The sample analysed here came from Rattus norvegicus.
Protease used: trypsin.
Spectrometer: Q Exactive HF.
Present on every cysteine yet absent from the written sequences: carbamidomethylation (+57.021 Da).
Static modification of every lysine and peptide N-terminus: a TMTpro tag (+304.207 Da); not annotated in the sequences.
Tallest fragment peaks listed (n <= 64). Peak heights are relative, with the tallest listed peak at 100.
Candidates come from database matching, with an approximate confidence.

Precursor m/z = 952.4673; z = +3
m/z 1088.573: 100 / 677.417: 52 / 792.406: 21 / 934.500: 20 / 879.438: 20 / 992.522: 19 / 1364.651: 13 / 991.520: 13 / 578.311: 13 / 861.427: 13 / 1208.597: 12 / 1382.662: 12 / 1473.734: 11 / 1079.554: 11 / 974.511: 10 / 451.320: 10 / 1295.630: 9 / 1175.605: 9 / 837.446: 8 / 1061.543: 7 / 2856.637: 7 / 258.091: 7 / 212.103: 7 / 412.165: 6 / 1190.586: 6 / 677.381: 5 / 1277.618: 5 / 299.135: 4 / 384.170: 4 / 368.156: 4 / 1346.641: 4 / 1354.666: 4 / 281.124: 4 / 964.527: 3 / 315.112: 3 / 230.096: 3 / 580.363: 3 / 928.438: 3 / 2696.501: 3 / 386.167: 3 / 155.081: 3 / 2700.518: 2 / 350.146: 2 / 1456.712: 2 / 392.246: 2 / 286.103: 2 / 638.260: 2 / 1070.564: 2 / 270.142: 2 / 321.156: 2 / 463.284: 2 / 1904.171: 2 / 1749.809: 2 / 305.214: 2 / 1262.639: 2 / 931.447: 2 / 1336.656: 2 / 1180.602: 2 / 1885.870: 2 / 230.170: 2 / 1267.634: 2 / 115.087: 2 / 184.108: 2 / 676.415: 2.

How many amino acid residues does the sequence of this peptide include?
22 residues in total.

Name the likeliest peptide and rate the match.
SADVDSLSESSPNSSPGPCPEK (confidence 0.99)

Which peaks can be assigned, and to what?
y1 = 451.320; y2 = 580.363; y3 = 677.417; y4 = 837.446; y5 = 934.500; y6 = 991.520; y7 = 1088.573; y8 = 1175.605; y9 = 1262.639; y11 = 1473.734; b1 = 392.246; b2 = 463.284; b3 = 578.311; b4 = 677.381; b5 = 792.406; b6 = 879.438; b7 = 992.522; b8 = 1079.554; b9 = 1208.597; b10 = 1295.630; b11 = 1382.662; y7-H2O = 1070.564; y11-NH3 = 1456.712; b6-H2O = 861.427; b7-H2O = 974.511; b8-H2O = 1061.543; b9-H2O = 1190.586; b10-H2O = 1277.618; b11-H2O = 1364.651; b15-H2O = 1749.809; a7 = 964.527; a9 = 1180.602; a10 = 1267.634; a11 = 1354.666; int(PG) = 155.081; int(PN-CO) = 184.108; int(PN) = 212.103; int(PC-CO) = 230.096; int(PC) = 258.091; int(SPN-H2O) = 281.124; int(SPN) = 299.135; int(GPC) = 315.112; int(SSPN) = 386.167; int(PGPC) = 412.165; int(PGPCPE) = 638.260; tag ion = 305.214

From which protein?
RGD1565232 (Predicted) (Enho, A6IIW2), residues 38 to 59.

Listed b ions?
b1, b2, b3, b4, b5, b6, b7, b8, b9, b10 and b11.

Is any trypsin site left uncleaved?
Count: 0.

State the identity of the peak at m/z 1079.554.
The ion b8 accounts for m/z 1079.554: the first 8 residues (SADVDSLS), charge 1+.